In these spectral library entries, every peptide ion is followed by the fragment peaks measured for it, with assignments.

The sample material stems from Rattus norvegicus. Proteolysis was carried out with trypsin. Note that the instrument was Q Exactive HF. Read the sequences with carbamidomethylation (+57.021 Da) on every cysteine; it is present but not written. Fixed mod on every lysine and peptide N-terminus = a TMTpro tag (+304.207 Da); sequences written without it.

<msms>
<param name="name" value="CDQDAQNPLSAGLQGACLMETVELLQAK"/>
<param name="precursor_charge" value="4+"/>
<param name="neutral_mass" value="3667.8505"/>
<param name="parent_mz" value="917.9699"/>
<m_z>173.128 183.149 200.103 201.123 211.144 212.103 226.082 229.118 230.170 233.180 242.150 243.109 274.122 280.166 289.096 297.119 298.174 305.214 314.146 325.187 329.182 330.166 344.128 351.203 388.288 394.208 400.128 402.179 422.204 426.233 450.317 451.320 456.213 465.245 511.324 513.211 522.357 539.319 580.272 597.299 632.406 633.389 644.253 650.416 662.263 667.378 708.330 728.463 745.299 746.474 763.500 795.436 806.330 823.357 844.366 873.354 876.584 877.368 894.394 911.421 973.414 988.606 994.458 1004.442 1005.627 1022.453 1039.478 1068.555 1091.474 1104.695 1108.500 1117.482 1119.473 1136.496 1199.592 1205.743 1216.523 1232.557 1233.549 1301.613 1318.637 1329.607 1334.786 1346.634 1388.644 1398.625 1411.669 1415.654 1433.668 1465.825 1469.667 1486.687 1504.703 1510.741 1544.701 1561.724 1657.785 1842.863 1859.886 1977.044</m_z>
<ab>17 77 24 23 33 16 21 18 22 18 31 52 17 122 29 24 57 28 16 27 16 21 24 40 20 29 19 21 16 48 16 473 17 77 16 33 558 19 94 20 66 134 22 465 16 46 161 19 18 16 292 18 39 384 29 21 116 19 381 31 16 21 32 47 138 392 22 25 45 49 54 19 172 1000 18 54 25 21 161 72 23 58 39 107 24 70 33 17 51 29 35 69 20 18 70 78 38 42 38 17</ab>
<ann>"int(LS-CO)" "int(PL-CO)" "int(AQ)" "int(LS)" "int(PL)" "int(NP)" "" "int(VE)" "" "" "int(LQ)" "int(QN)" "int(CL)" "int(PLS-H2O)" "int(GAC)" "" "int(PLS)" "cleaved tag" "int(AQN)" "int(NPL)" "int(LSAG)" "int(ETV)" "" "" "" "" "" "int(GACL)" "" "int(PLSAG)" "" "y1" "" "b1" "" "" "y2" "int(PLSAGL)" "b2" "" "y3-H2O" "y3-NH3" "" "y3" "" "" "b3" "" "" "y4-NH3" "y4" "" "b4-NH3" "b4" "" "" "y5" "b5-NH3" "b5" "" "" "y6-NH3" "a6" "b6-H2O" "y6" "b6" "" "" "" "y7" "a7" "" "b7-NH3" "b7" "" "y8" "b8-NH3" "" "b8" "" "a9" "b9-NH3" "y9" "b9" "" "" "" "b10-H2O" "b10" "y10" "" "b11-H2O" "b11" "" "b12-NH3" "b12" "b13-NH3" "b15-NH3" "b15" "y15-H2O"</ann>
</msms>
How sure: firm